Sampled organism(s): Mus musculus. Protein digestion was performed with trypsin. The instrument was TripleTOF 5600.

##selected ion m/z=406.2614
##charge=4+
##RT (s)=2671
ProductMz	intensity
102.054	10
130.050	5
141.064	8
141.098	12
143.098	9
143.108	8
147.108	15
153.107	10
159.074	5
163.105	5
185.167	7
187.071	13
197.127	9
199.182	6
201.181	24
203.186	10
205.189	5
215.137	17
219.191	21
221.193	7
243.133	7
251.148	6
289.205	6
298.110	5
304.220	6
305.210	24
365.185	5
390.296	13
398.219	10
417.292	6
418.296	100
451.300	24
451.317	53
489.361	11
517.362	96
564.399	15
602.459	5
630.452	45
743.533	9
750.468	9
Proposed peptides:
1) [+304.2054]-LVILEGELK[+304.2054], 99%
Modifications: an iTRAQ 8-plex tag on the N-terminus and an iTRAQ 8-plex tag on K9; Molecular formula: C61[13C]14H132N16[15N]2O20; Calculated mass: 1621.0276 Da; Precursor error: -6.8 ppm; Matched intensity: 65%; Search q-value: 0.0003; Protein match: Tropomyosin alpha-4 chain (Tpm4, Q6IRU2); Precursor neutral mass: 1621.016 Da; Order not shown by the fragments: G6-E7
Assignments: 451.32 (y1); 564.40 (y2); 750.47 (y4); 418.30 (b1); 517.36 (b2); 630.45 (b3); 743.53 (b4); 390.30 (a1); 489.36 (a2); 602.46 (a3); 187.07 (internal-EG); 215.14 (internal-LE-CO); 243.13 (internal-LE); 102.05 (immonium E); 305.21 (cleaved tag)